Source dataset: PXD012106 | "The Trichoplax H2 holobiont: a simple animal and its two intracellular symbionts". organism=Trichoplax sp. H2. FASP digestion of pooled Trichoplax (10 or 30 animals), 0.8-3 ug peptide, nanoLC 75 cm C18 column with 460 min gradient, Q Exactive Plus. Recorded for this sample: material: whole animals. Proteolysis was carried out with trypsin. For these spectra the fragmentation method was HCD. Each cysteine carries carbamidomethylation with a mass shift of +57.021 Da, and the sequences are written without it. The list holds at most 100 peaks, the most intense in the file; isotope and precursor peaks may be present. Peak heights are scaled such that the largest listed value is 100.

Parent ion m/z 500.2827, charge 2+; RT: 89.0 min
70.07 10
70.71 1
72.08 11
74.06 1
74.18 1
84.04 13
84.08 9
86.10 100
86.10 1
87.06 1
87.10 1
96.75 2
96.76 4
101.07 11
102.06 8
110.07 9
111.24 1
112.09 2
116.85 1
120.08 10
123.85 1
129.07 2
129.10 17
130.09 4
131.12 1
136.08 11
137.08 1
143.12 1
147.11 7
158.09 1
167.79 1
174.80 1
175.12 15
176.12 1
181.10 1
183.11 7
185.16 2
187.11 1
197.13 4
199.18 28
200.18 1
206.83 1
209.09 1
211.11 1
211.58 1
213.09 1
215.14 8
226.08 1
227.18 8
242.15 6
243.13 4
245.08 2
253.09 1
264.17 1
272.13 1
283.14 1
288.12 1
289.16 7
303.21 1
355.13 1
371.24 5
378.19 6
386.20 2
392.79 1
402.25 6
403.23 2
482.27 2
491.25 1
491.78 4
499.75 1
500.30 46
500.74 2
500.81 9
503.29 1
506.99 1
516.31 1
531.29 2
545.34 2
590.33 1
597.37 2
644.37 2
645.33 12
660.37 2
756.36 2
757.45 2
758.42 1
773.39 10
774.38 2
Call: LLQENNLR 80%; or anything else 20%
Ions assigned:
- Imm-E-H2O, 84.04
- Imm-L/I, 86.10
- Imm-N, 87.06
- Imm-L/I isotope, 87.10
- Imm-Q, 101.07
- Imm-E, 102.06
- Imm-R-NH3, 112.09
- y(1)-NH3, 158.09
- y(1), 175.12
- y(1) isotope, 176.12
- a(2), 199.18
- a(2) isotope, 200.18
- b(2), 227.18
- internal LQ, 242.15
- y(6)-H2O 2+, 378.19
- y(3), 402.25
- y(5), 645.33
- y(6)-NH3, 756.36
- y(6), 773.39